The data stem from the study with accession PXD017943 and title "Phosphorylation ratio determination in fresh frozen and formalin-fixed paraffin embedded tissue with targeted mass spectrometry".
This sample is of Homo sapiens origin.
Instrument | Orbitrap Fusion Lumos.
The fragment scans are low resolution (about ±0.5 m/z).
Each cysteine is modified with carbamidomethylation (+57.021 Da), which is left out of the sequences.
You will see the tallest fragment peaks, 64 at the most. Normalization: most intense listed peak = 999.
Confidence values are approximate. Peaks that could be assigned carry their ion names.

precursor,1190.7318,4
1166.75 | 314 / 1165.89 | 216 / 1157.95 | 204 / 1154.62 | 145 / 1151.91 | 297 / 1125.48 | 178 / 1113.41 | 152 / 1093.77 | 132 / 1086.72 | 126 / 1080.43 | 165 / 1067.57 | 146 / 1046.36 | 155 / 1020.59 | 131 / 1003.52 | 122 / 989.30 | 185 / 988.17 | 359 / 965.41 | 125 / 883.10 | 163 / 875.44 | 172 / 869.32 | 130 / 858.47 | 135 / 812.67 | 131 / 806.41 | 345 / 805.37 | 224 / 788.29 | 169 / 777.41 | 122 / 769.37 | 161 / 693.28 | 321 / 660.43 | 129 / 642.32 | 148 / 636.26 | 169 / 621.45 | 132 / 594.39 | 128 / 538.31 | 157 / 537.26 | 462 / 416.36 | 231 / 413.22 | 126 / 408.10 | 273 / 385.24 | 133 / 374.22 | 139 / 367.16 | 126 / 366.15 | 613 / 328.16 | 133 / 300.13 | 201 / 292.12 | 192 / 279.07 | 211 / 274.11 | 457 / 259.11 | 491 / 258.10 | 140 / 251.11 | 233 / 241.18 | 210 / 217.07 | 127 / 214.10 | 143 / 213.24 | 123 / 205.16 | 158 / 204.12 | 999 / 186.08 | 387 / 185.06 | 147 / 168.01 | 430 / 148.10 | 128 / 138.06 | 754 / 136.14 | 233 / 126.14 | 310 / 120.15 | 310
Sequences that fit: unassigned